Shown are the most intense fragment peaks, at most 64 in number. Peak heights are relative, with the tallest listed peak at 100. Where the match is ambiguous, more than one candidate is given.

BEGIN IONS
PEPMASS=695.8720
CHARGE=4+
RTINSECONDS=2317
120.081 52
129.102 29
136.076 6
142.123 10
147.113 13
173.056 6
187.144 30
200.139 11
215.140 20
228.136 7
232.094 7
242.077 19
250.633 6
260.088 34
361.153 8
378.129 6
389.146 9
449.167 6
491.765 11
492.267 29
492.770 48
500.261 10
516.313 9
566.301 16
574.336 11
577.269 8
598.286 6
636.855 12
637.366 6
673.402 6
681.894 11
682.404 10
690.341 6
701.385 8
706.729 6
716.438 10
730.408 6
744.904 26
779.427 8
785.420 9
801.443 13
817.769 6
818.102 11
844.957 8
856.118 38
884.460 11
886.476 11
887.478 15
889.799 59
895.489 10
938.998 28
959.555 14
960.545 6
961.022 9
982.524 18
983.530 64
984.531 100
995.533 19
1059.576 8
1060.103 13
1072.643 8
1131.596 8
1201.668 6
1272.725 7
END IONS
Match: ITDDFAKISTSLSEAELDKSIAGLQK
Assignment confidence: 0.99
Formula: C121H202N30O44
Calculated monoisotopic mass: 2779.4491 Da
Share of listed intensity explained: 48%
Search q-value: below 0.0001
Source protein: Mammalian cell entry related domain protein (Celly_2603, F0R9S5)
Location: 217-242
Measured neutral mass: 2779.459 Da
Explained peaks: y1+ at 147.113; y5+ at 516.313; y7+ at 716.438; y9+ at 959.555; y10+ at 1072.643; y11+ at 1201.668; y12+ at 1272.725; y12++ at 636.855; y13++ at 701.385; y14++ at 744.904; y15++ at 801.443; y16++ at 844.957; y17++ at 895.489; y18++ at 938.998; y19++ at 995.533; y20++ at 1059.576; y20+++ at 706.729; y21+++ at 730.408; y22+++ at 779.427; y23+++ at 817.769; y24+++ at 856.118; y25+++ at 889.799; b2+ at 215.140; y1-H2O+ at 129.102; b8-H2O+ at 886.476; a2+ at 187.144; internal AK at 200.139; internal DDF at 378.129; internal DDFA at 449.167; F immonium at 120.081; y23+++ isotope at 818.102

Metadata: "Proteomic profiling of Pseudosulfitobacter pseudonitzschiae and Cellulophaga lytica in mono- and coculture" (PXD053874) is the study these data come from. Organisms in this study: Cellulophaga lytica and Pseudosulfitobacter pseudonitzschiae. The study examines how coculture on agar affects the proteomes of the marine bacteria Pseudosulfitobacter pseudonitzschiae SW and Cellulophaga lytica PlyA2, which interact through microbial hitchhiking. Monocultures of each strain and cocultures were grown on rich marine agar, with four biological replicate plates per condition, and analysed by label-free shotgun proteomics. Sample details: material: cells from agar colonies; medium: RMAR agar (1.2% agar). The peptides come from proteins digested with trypsin. How were the spectra acquired? On Orbitrap Exploris 480, using HCD.